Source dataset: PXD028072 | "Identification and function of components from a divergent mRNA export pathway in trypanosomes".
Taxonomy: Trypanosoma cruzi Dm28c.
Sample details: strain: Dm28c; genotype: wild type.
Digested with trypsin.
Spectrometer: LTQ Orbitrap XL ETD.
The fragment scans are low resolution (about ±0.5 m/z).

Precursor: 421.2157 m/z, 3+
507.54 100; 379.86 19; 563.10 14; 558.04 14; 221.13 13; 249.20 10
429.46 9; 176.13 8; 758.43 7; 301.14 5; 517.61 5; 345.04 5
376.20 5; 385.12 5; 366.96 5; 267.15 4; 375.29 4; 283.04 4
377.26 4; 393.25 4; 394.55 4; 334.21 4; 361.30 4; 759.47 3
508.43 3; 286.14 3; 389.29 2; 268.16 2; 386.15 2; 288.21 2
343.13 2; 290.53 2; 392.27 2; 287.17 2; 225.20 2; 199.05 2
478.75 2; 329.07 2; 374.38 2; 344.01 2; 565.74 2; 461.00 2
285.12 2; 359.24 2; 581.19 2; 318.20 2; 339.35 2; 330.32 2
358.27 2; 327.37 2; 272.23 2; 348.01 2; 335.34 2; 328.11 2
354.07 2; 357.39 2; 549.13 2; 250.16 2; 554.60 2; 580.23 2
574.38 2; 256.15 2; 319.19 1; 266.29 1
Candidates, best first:
#1 FTGVVPYHEGR (near certain)
Modifications: none | Chemical formula: C58H84N16O16 | Bond coverage: 5 of 10 | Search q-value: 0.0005 | Protein: pyridoxal kinase (TCDM_01468, V5BPL8) | Taxon: Trypanosoma cruzi | Observed mass: 1260.625 Da | Order not fixed by the main ion series: G3-V4, P6-H8, E9-R11
Peaks accounted for:
221.13,a2 or y5^3
249.20,b2
288.21,b3-H2O
361.30,y3
379.86,y6^2
429.46,y7^2
507.54,y9^2
558.04,y10^2
758.43,y6
759.47,y6 13C